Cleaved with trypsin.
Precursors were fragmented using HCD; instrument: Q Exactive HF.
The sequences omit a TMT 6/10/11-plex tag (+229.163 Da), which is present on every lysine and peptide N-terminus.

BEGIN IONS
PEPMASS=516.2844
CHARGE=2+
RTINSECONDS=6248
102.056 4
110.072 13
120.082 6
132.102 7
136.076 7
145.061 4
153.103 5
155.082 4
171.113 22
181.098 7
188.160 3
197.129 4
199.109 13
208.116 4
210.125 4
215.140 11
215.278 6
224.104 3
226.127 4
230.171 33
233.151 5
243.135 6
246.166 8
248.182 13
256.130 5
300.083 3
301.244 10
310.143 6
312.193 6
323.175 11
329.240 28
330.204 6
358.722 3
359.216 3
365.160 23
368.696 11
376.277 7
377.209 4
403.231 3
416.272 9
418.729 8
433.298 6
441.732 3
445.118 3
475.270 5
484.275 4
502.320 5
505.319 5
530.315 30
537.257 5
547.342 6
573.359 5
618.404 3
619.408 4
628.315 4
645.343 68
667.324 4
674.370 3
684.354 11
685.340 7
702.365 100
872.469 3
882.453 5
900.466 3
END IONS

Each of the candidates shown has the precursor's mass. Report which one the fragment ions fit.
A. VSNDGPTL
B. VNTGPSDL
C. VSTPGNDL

A, i.e. VSNDGPTL.

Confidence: very strong, 99%
Matched peaks: 132.102 y1 | 155.082 GP internal | 171.113 PT-28 internal | 181.098 PT-18 internal | 199.109 PT internal | 215.140 y2-18 | 230.171 whole tag | 233.151 y2 | 256.130 GPT internal | 301.244 a1 | 312.193 y3-18 | 329.240 b1 | 330.204 y3 | 416.272 b2 | 502.320 a3 | 530.315 b3 | 628.315 b4-17 | 645.343 b4 | 674.370 a5 | 684.354 b5-18 | 685.340 b5-17 | 702.365 b5 | 872.469 a7 | 882.453 b7-18 | 900.466 b7